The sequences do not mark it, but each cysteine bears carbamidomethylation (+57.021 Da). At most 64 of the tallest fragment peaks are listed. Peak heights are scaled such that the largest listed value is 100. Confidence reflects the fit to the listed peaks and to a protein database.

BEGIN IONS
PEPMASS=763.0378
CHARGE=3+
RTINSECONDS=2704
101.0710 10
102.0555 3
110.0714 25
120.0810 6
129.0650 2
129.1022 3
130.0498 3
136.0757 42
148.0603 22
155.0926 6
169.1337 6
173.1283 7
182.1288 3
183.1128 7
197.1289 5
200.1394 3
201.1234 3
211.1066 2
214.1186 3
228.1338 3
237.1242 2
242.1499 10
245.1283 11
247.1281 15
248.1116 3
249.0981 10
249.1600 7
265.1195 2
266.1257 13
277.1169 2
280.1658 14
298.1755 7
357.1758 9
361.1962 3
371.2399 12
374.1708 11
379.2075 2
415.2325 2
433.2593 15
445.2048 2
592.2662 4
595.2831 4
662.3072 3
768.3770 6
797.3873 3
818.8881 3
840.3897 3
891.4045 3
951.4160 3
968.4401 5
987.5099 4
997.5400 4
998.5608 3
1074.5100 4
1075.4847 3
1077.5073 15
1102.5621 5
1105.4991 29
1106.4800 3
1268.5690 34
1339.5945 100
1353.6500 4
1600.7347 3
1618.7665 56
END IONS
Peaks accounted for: 101.0710 Imm-Q, 102.0555 Imm-E, 110.0714 Imm-H, 130.0498 y1-H2O, 136.0757 Imm-Y, 148.0603 y1, 169.1337 int PV-CO, 173.1283 int VT-CO, 183.1128 int VT-H2O, 197.1289 int PV, 200.1394 int QV-CO, 201.1234 int VT, 228.1338 int QV, 237.1242 int TY-CO, 242.1499 int QI, 247.1281 y2, 248.1116 b2-H2O, 249.0981 b2-NH3, 265.1195 int TY, 266.1257 b2, 280.1658 int PVT-H2O, 298.1755 int PVT, 357.1758 y3-H2O, 361.1962 b3-H2O, 379.2075 b3, 595.2831 b5, 797.3873 b7, 818.8881 b15(2+), 891.4045 b16-H2O(2+), 951.4160 b9-NH3, 968.4401 b9, 1077.5073 a10, 1105.4991 b10, 1268.5690 b11, 1339.5945 b12, 1618.7665 b15-H2O
Best match: HQITDTTNGHYAPVTYIQVE
Reliability: high
Chemical formula: C101H151N27O34; Theoretical neutral mass: 2286.0917 Da; Explained intensity: 78%; Bonds covered: 11 of 19; Protein match: Glutamyl endopeptidase (sspA, P0C1U8); Position in protein: 77-96; Species: Staphylococcus aureus; Termini: one end was not made by the enzyme; Order not fixed by the main ion series: H1-Q2, T4-D5, N8-G9, P13-T15, Y16-Q18

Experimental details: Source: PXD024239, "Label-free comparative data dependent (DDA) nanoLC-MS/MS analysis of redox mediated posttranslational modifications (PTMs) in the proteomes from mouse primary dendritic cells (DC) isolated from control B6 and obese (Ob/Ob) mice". The sample was prepared from Mus musculus. The proteins underwent trypsin digestion. These spectra were measured on Q Exactive HF.